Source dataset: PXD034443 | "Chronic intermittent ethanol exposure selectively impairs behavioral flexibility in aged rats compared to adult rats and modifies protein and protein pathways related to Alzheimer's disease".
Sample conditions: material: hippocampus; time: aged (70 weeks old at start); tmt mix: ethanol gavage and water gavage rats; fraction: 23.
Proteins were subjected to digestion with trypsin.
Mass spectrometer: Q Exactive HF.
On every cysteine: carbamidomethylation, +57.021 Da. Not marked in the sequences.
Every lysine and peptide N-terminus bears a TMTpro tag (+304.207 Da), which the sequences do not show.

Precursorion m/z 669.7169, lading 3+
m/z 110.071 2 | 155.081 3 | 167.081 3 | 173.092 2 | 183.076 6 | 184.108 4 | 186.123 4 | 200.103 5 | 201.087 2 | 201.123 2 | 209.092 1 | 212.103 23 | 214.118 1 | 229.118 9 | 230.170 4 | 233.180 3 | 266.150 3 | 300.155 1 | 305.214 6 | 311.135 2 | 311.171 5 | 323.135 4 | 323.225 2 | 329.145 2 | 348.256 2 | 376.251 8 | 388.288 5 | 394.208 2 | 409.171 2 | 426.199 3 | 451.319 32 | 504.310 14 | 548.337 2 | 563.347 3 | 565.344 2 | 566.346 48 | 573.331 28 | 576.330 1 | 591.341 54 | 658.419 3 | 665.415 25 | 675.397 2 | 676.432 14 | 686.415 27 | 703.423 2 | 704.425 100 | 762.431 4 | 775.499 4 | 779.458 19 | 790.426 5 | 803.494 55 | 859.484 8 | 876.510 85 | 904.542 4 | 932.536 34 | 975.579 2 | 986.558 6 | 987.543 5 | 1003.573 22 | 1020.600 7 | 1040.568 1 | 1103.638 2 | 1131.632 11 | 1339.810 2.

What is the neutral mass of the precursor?
Multiplying (m/z − 1.00728) by 3 gives a neutral mass of 2006.129 Da.

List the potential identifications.
AQSLVEAQPNVDK, probability 99%

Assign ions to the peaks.
704.425 b(4), 876.510 y(5), 803.494 b(5), 591.341 b(3), 566.346 y(2), 932.536 b(6), 451.319 y(1), 573.331 b(3)-H2O, 686.415 b(4)-H2O, 665.415 y(3), 212.103 PN internal, 1003.573 b(7), 779.458 y(4), 504.310 b(2), 676.432 a(4), 1131.632 b(8), 229.118 VE internal, 376.251 b(1), 859.484 y(5)-NH3, 183.076 EA-H2O internal, 305.214 cleaved tag, 311.171 PNV internal, 987.543 y(6)-NH3, 200.103 AQ internal, 762.431 y(4)-NH3, 184.108 PN-CO internal, 775.499 a(5), 186.123 NV-CO internal, 904.542 a(6), 563.347 a(3), 426.199 EAQP internal, 201.123 SL internal, 311.135 EAQ-H2O internal, 1103.638 a(8), 173.092 EA-CO internal, 201.087 EA internal, 548.337 y(2)-H2O, 329.145 EAQ internal, 348.256 a(1), 975.579 a(7), 300.155 VEA internal, 214.118 NV internal